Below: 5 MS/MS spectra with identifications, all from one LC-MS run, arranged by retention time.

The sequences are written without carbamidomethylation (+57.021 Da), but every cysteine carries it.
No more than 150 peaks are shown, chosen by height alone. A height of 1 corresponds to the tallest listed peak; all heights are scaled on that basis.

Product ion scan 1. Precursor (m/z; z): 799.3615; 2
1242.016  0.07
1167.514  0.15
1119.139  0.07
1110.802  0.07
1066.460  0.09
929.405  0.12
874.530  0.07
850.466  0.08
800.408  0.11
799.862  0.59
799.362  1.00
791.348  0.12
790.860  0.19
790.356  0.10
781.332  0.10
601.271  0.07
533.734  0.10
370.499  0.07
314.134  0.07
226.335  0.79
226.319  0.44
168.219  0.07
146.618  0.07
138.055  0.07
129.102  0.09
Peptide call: ETTVTHQEAHDSSR (strong, 90%)
What each peak is:
| m/z | ion |
|---|---|
| 799.362 | precursor^2+ |
| 799.862 | precursor^2+ 13C |
| 790.860 | precursor-NH3^2+ |
| 1167.514 | y10 |
| 929.405 | y8 |
| 533.734 | y9^2+ |
| 790.356 | precursor-H2O^2+ |
| 1066.460 | y9 |
| 601.271 | y5 |
| 314.134 | b3-H2O |

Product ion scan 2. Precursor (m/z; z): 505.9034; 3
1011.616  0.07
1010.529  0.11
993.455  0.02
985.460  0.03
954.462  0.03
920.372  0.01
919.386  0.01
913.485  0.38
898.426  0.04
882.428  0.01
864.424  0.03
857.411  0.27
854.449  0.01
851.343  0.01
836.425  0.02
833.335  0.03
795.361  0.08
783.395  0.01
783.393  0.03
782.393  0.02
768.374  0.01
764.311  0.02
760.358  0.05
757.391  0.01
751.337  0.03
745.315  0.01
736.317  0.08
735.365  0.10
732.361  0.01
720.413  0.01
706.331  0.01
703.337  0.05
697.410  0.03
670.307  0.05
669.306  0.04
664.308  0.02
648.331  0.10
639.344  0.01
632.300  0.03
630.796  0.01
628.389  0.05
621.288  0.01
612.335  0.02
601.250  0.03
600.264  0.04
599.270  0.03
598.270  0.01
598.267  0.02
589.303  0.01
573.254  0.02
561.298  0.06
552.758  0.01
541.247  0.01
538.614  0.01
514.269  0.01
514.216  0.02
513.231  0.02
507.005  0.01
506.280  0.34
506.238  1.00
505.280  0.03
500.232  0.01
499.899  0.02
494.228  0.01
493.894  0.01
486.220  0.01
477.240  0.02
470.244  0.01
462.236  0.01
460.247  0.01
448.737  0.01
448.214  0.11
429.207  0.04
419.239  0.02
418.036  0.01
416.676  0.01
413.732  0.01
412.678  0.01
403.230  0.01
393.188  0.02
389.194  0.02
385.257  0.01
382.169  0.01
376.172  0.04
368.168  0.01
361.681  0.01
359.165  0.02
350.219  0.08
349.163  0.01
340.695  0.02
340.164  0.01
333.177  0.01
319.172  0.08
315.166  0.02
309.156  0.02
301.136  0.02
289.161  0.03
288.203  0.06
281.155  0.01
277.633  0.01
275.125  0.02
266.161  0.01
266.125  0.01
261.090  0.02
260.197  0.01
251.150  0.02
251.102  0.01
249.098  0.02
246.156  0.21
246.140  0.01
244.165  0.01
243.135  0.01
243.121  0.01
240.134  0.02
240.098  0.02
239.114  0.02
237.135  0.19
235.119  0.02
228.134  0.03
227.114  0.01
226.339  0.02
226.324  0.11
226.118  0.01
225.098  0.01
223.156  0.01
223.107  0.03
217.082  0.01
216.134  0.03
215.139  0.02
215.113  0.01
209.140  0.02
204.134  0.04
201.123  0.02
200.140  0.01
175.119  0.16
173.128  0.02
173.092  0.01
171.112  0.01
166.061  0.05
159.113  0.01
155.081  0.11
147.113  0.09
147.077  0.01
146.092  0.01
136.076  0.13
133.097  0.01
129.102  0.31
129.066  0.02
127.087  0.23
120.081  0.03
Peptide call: QQHHSYSSLESRG (very strong, 99%)
What each peak is:
| m/z | ion |
|---|---|
| 136.076 | immonium Y |
| 448.214 | y4 |
| 735.365 | y7 |
| 648.331 | y6 |
| 319.172 | y3 |
| 561.298 | y5 |
| 600.264 | b5-H2O |
| 376.172 | b3-H2O |
| 898.426 | y8 |
| 601.250 | b5-NH3 |
| 985.460 | y9 |
| 599.270 | b10^2+ |
| 513.231 | b4-H2O |
| 764.311 | b6-NH3 |
| 514.216 | b4-NH3 |
| 499.899 | precursor-H2O^3+ |
| 240.098 | b2-NH3 |
| 239.114 | b2-H2O |
| 851.343 | b7-NH3 |
| 266.125 | b4^2+ |
| 382.169 | b6-H2O^2+ |
| 621.288 | y11-H2O^2+ |
| 281.155 | y5^2+ |
| 500.232 | precursor-H2O^3+ 13C |
| 552.758 | y10-H2O^2+ |
| 215.113 | y2-NH3 |
Likely co-fragmented peptide: AGVLAGHDNR, charge 2, m/z 505.26; its peaks: b2 129.066, y1 175.119, b3 228.134, y2 289.161, y4 541.247, y5 598.270, y6 669.306, y7 782.393

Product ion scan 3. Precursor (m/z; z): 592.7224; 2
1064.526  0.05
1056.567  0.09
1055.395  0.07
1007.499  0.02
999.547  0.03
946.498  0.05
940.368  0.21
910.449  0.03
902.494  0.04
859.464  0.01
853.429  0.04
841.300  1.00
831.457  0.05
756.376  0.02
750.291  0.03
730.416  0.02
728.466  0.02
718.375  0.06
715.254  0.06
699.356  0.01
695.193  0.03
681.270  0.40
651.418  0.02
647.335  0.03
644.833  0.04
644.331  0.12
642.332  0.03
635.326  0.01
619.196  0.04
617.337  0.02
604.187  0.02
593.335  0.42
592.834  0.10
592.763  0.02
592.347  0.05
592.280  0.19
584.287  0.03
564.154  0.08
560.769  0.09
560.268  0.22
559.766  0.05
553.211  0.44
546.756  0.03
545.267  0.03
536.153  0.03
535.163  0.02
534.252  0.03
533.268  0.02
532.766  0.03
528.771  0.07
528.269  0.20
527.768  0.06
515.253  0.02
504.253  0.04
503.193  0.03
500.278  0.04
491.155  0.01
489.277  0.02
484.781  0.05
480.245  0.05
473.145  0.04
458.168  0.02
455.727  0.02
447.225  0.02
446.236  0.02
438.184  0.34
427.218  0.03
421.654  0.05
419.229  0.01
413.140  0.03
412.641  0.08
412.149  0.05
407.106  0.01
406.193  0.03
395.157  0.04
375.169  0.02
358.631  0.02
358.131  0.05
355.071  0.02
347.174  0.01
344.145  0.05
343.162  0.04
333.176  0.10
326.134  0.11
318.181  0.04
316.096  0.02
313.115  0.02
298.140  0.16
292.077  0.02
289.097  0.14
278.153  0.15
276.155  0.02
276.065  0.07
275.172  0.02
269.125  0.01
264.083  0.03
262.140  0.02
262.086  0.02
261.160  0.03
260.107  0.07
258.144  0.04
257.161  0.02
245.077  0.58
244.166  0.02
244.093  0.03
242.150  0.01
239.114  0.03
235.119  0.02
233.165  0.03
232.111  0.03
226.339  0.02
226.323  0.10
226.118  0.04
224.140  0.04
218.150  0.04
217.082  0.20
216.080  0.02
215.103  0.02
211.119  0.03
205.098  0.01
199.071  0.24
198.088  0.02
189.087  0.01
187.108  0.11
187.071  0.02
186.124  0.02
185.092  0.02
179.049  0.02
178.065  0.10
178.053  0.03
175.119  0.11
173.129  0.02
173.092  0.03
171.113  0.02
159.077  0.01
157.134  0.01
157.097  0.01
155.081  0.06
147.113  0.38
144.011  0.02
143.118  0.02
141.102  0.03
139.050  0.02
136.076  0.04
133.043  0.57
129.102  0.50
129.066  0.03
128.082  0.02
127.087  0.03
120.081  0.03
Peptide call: EDAMMGEDMR (strong, 85%)
What each peak is:
| m/z | ion |
|---|---|
| 245.077 | b2 |
| 940.368 | y8 |
| 217.082 | a2 |
| 175.119 | y1 |
| 1055.395 | y9 |

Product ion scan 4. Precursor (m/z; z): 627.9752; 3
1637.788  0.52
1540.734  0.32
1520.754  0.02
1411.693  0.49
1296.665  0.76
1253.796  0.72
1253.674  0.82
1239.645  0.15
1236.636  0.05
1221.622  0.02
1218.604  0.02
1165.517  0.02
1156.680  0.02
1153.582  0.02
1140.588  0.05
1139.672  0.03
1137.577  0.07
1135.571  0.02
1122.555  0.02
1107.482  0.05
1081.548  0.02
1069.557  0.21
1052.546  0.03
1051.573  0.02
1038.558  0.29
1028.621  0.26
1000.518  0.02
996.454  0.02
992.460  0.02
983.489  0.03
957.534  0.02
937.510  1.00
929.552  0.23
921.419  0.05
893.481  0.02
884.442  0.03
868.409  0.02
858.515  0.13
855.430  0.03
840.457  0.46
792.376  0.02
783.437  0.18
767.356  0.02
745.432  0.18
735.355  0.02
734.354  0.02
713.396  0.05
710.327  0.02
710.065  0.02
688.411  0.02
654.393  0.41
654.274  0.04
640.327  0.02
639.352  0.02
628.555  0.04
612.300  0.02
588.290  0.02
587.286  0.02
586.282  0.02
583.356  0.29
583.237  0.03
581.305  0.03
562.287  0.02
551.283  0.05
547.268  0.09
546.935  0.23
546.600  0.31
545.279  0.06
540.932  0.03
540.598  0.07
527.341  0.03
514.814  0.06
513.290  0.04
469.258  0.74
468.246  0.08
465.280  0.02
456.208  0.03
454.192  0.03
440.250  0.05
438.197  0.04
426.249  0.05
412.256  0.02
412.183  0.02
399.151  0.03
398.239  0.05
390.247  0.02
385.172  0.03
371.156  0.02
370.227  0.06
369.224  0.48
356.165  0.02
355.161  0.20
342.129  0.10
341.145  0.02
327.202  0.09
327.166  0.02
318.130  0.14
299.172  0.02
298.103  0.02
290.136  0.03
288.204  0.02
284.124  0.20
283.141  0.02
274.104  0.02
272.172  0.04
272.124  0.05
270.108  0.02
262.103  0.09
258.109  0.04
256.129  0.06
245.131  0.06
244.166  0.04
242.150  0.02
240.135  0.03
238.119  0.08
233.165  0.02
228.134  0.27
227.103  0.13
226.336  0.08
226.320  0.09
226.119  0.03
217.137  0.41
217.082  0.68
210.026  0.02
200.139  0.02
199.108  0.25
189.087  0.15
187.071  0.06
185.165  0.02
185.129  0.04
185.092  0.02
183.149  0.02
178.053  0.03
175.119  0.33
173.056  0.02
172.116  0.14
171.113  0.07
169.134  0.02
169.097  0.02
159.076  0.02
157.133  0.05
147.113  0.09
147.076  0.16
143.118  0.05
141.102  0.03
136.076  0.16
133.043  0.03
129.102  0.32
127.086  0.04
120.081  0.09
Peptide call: MIPEDGPAAQSPERVER (strong, 90%)
What each peak is:
| m/z | ion |
|---|---|
| 1296.665 | y12 |
| 1637.788 | y15 |
| 1411.693 | y13 |
| 217.137 | a2 |
| 175.119 | y1 |
| 1540.734 | y14 |
| 546.600 | y15^3+ |
| 546.935 | y15^3+ 13C |
| 1239.645 | y11 |
| 342.129 | int(PED) |
| 547.268 | y15^3+ 13C2 |
| 245.131 | b2 |
| 240.135 | int(PAA) |
| 983.489 | y8-NH3 |
| 399.151 | int(PEDG) |
| 855.430 | y7-NH3 |
| 226.119 | int(GPA) |
| 640.327 | y12-NH3^2+ |
| 341.145 | int(DGPA) |
| 270.108 | int(DGP) |
| 1000.518 | y8 |
| 1221.622 | y11-H2O |
Likely co-fragmented peptide: VQVALGNIASKR, charge 2, m/z 628.38; its peaks: b2 228.134, b3 327.202, y3 390.247, b4 398.239, y6 688.411, y7 745.432, y8 858.515, y9 929.552, y10 1028.621, y11 1156.680

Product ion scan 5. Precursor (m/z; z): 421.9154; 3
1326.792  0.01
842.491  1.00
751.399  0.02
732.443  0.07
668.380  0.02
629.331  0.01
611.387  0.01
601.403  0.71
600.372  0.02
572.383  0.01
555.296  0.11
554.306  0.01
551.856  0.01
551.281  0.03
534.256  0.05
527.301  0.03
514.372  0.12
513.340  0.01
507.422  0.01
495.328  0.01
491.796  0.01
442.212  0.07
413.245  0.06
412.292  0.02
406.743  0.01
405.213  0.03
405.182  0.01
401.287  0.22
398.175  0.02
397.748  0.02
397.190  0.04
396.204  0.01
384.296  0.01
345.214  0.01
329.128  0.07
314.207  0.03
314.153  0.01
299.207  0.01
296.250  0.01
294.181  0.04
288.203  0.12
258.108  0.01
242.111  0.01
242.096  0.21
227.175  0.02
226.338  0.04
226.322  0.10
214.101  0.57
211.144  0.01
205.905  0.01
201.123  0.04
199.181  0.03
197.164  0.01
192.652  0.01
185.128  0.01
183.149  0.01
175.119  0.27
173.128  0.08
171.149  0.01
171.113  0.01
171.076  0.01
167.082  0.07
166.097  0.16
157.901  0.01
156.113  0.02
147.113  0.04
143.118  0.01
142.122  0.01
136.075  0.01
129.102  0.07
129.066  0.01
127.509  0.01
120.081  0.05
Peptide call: KLGITSLQEFK (strong, 90%)
What each peak is:
| m/z | ion |
|---|---|
| 129.102 | y1-H2O |
| 120.081 | immonium F |
| 534.256 | y4-NH3 |
| 147.113 | y1 |
| 294.181 | y2 |
| 551.281 | y4 |
| 405.213 | y3-H2O |
| 412.292 | b4 |
| 600.372 | b6 |
| 751.399 | y6 |
| 495.328 | b5-H2O |
| 299.207 | b3 |
| 384.296 | a4 |
| 513.340 | b5 |

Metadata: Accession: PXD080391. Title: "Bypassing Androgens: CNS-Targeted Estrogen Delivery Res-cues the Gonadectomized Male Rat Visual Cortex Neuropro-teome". Species of origin: Rattus norvegicus. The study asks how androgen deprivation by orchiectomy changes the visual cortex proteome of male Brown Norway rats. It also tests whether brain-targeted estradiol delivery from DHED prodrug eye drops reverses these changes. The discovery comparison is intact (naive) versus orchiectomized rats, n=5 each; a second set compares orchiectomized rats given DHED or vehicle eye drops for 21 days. Visual cortex homogenized in 8 M urea, reduced, alkylated, trypsin digested, C18 cleanup; nanoLC on PepMap Neo C18 with Orbitrap Exploris 480, positive mode, DDA (90 min gradient) and DIA (60 min, variable 8 m/z windows). Sample conditions: strain: Brown Norway; material: visual cortex. Digested with trypsin. The instrument in this experiment was Orbitrap Exploris 480.